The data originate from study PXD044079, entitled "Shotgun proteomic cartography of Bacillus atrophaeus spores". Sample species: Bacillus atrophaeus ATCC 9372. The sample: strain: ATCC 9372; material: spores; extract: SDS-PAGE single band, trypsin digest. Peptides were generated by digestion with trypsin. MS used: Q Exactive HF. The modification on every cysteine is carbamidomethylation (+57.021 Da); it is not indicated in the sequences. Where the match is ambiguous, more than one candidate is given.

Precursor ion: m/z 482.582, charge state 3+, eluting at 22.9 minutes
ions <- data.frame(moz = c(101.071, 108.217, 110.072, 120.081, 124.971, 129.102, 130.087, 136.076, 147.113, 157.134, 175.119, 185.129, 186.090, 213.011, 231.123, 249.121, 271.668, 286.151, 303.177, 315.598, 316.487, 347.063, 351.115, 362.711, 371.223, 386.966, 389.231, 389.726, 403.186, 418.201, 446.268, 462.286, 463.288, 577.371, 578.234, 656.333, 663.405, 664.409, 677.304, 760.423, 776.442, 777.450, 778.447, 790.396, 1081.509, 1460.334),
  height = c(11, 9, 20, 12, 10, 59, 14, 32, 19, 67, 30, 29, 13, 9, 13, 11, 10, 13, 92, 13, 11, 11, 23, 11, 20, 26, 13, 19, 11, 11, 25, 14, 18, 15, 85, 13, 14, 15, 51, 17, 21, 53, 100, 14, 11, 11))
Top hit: VKHQYLVCDQR [99%]
PTMs: only the fixed ones
Bond coverage: 6 of 10
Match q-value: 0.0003
From protein: ATP-dependent RNA helicase (BATR1942_01310, A0ABM5LTU3)
Residues: 217-227
Species: Bacillus atrophaeus
Neutral mass: 1444.724 Da
Order not fixed by the main ion series: V1-H3, Q4-L6
Peak labels:
* 101.071 = imm. Q
* 110.072 = imm. H
* 136.076 = imm. Y
* 175.119 = y1
* 286.151 = y2-NH3
* 303.177 = y2
* 418.201 = y3
* 578.234 = y4
* 677.304 = y5
* 1081.509 = y8